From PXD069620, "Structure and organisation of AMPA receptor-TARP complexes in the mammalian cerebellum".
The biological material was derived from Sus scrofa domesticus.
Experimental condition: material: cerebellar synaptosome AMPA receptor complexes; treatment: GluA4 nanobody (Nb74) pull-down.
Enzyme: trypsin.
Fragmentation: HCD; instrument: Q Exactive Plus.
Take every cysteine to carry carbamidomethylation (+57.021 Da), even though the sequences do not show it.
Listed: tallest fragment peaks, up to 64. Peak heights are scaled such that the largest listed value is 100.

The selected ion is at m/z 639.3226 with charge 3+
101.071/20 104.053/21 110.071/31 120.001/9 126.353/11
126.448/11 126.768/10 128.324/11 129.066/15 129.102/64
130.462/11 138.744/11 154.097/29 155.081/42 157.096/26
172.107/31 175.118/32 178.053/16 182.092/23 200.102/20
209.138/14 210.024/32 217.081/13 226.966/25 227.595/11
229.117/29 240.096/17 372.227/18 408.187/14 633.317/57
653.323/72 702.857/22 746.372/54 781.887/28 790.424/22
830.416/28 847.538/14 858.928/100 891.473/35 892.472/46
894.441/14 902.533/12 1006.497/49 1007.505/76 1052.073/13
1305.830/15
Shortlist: {"QAGPASVPLRTEEEFER": "99%"}
PTMs: none
Precursor error: +1.3 ppm
Intensity explained: 46%
Cleavages seen: 8 of 16
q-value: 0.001
Observed mass: 1914.946 Da
Peak identities:
101.071,a1
129.066,int(AG)
155.081,int(GP)
172.107,a2
175.118,y1
182.092,b2-H2O
200.102,b2
240.096,b3-NH3
408.187,b5-NH3
633.317,prec-H2O³⁺
653.323,y10²⁺
702.857,y11²⁺
746.372,y12²⁺
781.887,y13²⁺
830.416,y14²⁺
858.928,y15²⁺
894.441,y16²⁺